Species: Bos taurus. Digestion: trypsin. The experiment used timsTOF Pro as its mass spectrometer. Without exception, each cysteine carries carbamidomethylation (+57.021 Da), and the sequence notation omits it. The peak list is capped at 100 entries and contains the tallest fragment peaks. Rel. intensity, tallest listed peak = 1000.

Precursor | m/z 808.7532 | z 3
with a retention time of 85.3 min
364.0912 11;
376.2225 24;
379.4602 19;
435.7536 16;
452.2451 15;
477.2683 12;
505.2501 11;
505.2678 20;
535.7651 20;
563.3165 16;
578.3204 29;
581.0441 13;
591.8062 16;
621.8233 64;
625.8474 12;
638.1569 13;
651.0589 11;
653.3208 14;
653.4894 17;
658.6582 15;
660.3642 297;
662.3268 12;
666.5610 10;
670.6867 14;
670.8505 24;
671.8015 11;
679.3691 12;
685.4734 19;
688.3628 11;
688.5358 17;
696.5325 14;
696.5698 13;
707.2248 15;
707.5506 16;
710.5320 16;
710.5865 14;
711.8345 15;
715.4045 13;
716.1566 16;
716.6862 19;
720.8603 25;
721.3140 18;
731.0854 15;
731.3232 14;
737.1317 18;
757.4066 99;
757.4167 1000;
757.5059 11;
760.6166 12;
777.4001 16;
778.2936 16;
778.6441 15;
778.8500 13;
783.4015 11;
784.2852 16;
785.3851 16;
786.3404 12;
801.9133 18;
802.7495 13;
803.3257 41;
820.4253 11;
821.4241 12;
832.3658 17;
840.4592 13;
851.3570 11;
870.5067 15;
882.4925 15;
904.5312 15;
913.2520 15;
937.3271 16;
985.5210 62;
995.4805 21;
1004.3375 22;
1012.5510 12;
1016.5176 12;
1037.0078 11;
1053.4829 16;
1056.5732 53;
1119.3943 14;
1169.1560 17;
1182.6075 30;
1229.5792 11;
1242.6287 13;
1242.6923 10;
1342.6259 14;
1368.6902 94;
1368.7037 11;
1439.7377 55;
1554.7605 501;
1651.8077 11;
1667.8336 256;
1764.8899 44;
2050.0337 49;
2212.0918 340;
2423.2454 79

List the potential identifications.
1. VIYENEIHALWADLPPSTISR | 99%

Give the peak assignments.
[(376.2225, "b3"), (435.7536, "y8++"), (477.2683, "a4"), (505.2678, "b4"), (563.3165, "y5"), (591.8062, "b10++"), (621.8233, "y11++"), (660.3642, "y6"), (731.3232, "b6-NH3"), (757.4167, "y7"), (802.7495, "prec-H2O+++"), (870.5067, "y8"), (985.5210, "y9"), (1016.5176, "b18-H2O++"), (1056.5732, "y10"), (1182.6075, "b10"), (1242.6287, "y11"), (1368.6902, "b11"), (1439.7377, "b12"), (1554.7605, "b13"), (1667.8336, "b14"), (1764.8899, "b15"), (2050.0337, "b18"), (2212.0918, "y19")]

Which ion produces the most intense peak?
That peak, m/z 757.4167, is y7: the last 7 residues (PPSTISR), charge 1+.